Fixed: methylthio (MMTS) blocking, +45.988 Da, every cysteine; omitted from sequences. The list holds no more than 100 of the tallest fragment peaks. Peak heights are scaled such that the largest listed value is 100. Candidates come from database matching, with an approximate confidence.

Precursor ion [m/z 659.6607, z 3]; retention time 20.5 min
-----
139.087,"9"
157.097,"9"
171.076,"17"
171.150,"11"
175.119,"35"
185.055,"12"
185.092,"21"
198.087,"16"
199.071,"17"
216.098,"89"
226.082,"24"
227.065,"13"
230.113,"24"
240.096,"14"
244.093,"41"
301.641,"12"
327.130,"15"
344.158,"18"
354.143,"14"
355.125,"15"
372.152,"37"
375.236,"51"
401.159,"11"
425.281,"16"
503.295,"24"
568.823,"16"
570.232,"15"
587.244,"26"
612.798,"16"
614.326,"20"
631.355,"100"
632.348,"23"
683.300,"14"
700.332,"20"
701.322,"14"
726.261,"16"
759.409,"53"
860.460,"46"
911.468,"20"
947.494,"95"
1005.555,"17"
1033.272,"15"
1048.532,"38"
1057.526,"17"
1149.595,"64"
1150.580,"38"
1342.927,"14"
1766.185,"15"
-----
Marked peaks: 175.12 y(1) | 375.24 y(3) | 503.30 y(4) | 631.36 y(5) | 759.41 y(6) | 860.46 y(7) | 947.49 y(8) | 1048.53 y(9) | 1149.60 y(10) | 244.09 b(2) | 372.15 b(3) | 587.24 b(5) | 700.33 b(6) | 614.33 y(5)-NH3 | 226.08 b(2)-H2O | 227.07 b(2)-NH3 | 354.14 b(3)-H2O | 355.13 b(3)-NH3 | 683.30 b(6)-NH3 | 216.10 a(2) | 344.16 a(3) | 230.11 int. QT
Top candidate: NEQSQIQTTSTQQQSLR, 99%
Molecular formula: C78H133N27O33; Explained intensity: 67%; Cleavages seen: 13 of 16; From protein: LOW QUALITY PROTEIN: titin (LOC103524768, A0A3Q0IN52); Organism: Diaphorina citri; Order not fixed by the main ion series: N1-E2, S4-Q5, S15-L16

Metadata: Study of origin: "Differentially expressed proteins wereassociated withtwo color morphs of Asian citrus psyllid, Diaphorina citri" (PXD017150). Taxonomy: Diaphorina citri. Proteins were digested with trypsin. Acquisition instrument: Q Exactive.